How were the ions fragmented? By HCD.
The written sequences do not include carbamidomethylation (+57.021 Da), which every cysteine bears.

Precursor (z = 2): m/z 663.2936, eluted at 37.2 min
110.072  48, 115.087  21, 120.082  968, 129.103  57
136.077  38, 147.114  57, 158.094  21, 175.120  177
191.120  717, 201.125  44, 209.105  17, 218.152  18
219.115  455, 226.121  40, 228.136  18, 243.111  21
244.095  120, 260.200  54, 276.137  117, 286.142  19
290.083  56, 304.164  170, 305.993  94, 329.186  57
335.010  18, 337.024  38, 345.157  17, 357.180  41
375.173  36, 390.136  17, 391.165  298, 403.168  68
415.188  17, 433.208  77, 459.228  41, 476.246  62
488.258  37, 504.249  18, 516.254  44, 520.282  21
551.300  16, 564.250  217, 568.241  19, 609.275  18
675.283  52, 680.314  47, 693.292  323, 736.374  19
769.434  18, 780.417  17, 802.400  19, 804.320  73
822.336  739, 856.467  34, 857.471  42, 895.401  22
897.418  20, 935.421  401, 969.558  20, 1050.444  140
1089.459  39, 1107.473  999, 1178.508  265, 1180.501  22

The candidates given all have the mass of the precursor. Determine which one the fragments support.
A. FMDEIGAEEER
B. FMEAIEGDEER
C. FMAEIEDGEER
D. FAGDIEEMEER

Pick D, FAGDIEEMEER. How many b and y ions does each candidate match? 5 for A, 4 for B, 4 for C and 14 for D.

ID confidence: near certain
What each peak is:
- y1, 175.120
- y2, 304.164
- y3, 433.208
- y4, 564.250
- y5, 693.292
- y6, 822.336
- y7, 935.421
- y8, 1050.444
- y9, 1107.473
- y10, 1178.508
- b2, 219.115
- b3, 276.137
- b4, 391.165
- b5, 504.249
- y1-NH3, 158.094
- y5-H2O, 675.283
- y6-H2O, 804.320
- y9-H2O, 1089.459
- a2, 191.120
- int AGD, 244.095
- int GDI, 286.142
- int AGDI, 357.180
- int EEM, 390.136
- int GDIE, 415.188
- immonium F, 120.082